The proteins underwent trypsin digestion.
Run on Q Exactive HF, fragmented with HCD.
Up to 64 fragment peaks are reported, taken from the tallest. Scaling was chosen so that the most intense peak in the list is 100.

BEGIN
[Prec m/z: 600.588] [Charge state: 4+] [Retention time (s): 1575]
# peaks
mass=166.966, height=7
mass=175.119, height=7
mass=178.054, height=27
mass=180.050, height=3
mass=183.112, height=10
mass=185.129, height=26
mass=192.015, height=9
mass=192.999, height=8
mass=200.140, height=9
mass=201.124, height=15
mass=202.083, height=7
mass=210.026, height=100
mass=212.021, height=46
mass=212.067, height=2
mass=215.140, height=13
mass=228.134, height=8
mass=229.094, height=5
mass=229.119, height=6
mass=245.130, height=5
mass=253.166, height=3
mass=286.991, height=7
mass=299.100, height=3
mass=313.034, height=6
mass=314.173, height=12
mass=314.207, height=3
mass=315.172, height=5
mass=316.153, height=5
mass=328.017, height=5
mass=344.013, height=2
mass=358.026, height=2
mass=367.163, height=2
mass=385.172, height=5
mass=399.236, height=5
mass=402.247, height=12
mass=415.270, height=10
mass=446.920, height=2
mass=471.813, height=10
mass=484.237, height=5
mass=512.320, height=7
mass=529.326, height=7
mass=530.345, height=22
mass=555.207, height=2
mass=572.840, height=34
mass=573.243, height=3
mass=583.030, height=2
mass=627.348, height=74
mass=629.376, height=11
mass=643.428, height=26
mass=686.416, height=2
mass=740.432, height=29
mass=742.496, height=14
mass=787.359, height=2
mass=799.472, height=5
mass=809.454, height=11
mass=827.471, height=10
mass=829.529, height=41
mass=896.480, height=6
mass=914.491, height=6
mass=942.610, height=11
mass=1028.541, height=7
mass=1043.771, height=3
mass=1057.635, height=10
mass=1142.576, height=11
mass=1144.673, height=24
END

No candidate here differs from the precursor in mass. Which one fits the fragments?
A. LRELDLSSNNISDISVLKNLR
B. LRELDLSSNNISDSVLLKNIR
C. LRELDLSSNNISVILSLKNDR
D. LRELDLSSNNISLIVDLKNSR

Final answer: A, LRELDLSSNNISDISVLKNLR. Matched ions (b and y): 23 for A, 20 for B, 15 for C and 15 for D.

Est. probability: 99%
Fragment assignments:
175.119: y1
183.112: int LS-H2O
200.140: int NI-CO
201.124: int LS
202.083: int SN
228.134: int NI
229.094: int NN
229.119: int LD
253.166: b2-NH3
314.173: b5^2
316.153: int DLS
399.236: b3
402.247: y3
415.270: y7^2
471.813: y8^2
512.320: b4
529.326: y9^2
530.345: y4
572.840: y10^2
627.348: b5
629.376: y11^2
643.428: y5
740.432: b6
742.496: y6
799.472: a7
809.454: b7-H2O
827.471: b7
829.529: y7
896.480: b8-H2O
914.491: b8
942.610: y8
1028.541: b9
1057.635: y9
1142.576: b10
1144.673: y10